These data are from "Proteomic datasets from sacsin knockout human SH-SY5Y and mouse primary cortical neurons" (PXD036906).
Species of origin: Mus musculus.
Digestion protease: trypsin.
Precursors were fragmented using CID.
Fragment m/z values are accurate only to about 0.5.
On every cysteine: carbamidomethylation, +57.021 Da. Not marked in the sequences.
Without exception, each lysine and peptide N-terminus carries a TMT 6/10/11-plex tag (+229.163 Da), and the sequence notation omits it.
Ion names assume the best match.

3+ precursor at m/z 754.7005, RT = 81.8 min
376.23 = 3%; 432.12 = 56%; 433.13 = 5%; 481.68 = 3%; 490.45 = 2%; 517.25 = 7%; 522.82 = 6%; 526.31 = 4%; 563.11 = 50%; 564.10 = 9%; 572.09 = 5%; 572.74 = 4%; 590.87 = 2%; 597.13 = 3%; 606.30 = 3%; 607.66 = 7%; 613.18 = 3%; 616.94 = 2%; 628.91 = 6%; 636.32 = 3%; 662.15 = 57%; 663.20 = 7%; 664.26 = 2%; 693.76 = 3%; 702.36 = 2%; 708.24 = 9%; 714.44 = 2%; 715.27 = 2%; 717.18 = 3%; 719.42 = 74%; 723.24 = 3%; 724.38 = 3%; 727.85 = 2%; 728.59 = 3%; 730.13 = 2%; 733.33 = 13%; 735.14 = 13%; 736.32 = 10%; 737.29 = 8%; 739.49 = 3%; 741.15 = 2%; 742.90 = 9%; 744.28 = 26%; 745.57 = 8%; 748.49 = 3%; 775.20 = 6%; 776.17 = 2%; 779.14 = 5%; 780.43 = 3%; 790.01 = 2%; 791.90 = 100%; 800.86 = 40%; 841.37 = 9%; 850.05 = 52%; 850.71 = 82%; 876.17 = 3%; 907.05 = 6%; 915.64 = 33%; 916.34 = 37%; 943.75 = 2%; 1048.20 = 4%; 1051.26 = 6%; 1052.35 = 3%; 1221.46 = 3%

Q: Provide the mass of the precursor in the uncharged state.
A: The neutral mass is 2261.080 Da, from (m/z − 1.00728) × 3.

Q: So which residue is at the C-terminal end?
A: Arginine, R.

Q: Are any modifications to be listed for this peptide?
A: Nope.

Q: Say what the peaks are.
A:
432.12 → y3
433.13 → y3 M+1
563.11 → y4
564.10 → y4 M+1
606.30 → y10++
636.32 → b9++
662.15 → y5
663.20 → y5 M+1
693.76 → b10++
733.33 → y13-H2O++
735.14 → b11-H2O++
744.28 → b11++
775.20 → y6
776.17 → y6 M+1
791.90 → y14++
800.86 → b12++
841.37 → b13-H2O++
850.71 → b13++
916.34 → b14++

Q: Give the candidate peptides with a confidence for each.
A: WYTVNSAYGDTIVMPCR
Probability: 0.99

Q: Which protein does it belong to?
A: CD166 antigen (Alcam, Q61490), residues 28 to 44.

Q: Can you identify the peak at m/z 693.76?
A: The m/z 693.76 peak is b10++, meaning the first 10 residues (WYTVNSAYGD), charge 2+.